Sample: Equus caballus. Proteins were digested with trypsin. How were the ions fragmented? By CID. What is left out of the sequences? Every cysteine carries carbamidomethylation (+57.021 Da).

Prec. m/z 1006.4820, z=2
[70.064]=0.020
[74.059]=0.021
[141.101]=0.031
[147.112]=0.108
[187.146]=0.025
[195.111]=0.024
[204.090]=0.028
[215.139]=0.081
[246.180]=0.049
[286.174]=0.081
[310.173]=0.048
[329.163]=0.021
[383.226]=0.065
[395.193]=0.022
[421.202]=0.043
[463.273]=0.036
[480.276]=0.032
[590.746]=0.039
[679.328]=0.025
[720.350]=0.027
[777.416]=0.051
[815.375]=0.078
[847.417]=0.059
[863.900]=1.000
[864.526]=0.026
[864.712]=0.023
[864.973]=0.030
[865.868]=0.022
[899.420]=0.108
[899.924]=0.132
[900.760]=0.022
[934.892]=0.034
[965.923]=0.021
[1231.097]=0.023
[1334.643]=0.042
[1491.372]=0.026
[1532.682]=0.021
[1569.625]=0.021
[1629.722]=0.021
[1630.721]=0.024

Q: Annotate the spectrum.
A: 147.112 y1, 246.180 y2, 679.328 y5, 847.417 y7, 1532.682 y13, 1629.722 y14, 815.375 y14^2+, 863.900 y15^2+, 899.420 y16^2+, 215.139 b2, 286.174 b3, 383.226 b4, 480.276 b5, 777.416 b8, 74.059 a1, 187.146 a2, 195.111 internal-PP, 395.193 internal-PPEA, 70.064 immonium P, 899.924 y16^2+ isotope, 1630.721 y14 isotope

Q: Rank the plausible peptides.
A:
#1 TLAPPPEALDCPACCLVK, 0.99

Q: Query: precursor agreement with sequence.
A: The expected m/z is 1006.4861, making the error -4.1 ppm.

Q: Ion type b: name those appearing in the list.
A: b2, b3, b4, b5 and b8.

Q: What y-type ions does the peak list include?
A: y1, y2, y5, y7, y13, y14, y15 and y16.